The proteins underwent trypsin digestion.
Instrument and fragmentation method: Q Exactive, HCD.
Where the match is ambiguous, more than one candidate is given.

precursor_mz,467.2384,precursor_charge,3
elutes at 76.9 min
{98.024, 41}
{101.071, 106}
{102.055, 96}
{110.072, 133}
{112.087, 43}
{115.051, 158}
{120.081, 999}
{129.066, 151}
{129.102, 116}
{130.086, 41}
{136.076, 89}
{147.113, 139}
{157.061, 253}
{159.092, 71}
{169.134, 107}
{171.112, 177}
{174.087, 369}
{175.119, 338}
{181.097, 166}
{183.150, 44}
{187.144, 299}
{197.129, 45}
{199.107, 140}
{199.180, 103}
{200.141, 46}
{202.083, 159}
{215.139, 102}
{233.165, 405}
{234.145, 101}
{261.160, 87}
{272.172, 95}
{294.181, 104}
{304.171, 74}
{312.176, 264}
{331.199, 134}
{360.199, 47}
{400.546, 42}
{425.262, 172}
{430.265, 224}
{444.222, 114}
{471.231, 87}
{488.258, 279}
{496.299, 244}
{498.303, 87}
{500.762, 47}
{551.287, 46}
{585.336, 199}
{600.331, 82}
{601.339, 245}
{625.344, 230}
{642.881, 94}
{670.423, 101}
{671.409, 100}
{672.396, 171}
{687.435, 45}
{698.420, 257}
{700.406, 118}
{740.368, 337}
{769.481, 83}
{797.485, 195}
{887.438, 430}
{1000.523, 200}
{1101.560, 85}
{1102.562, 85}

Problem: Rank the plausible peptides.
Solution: NSPTLFDEALHR
ID confidence: secure

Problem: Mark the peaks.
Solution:
m/z 102.055: immonium E
m/z 110.072: immonium H
m/z 112.087: immonium R-NH3
m/z 120.081: immonium F
m/z 171.112: internal-PT-CO
m/z 174.087: a_2
m/z 175.119: y_1
m/z 181.097: internal-PT-H2O
m/z 187.144: internal-TL-CO
m/z 197.129: internal-TL-H2O
m/z 199.107: internal-PT
m/z 202.083: b_2
m/z 215.139: internal-TL
m/z 233.165: internal-LF-CO
m/z 261.160: internal-LF
m/z 304.171: y_5-H2O^2+
m/z 312.176: y_2
m/z 425.262: y_3
m/z 444.222: y_7^2+
m/z 496.299: y_4
m/z 500.762: y_8^2+
m/z 551.287: y_9^2+
m/z 625.344: y_5
m/z 740.368: y_6
m/z 887.438: y_7
m/z 1000.523: y_8
m/z 1101.560: y_9
m/z 1102.562: y_9 13C
Likely interfering peptide: LRLDSIVIQQGR [z=3] - y_3 360.199, y_4 488.258, b_4 498.303, b_5 585.336, y_5 601.339, b_6 698.420, y_6 700.406, b_7 797.485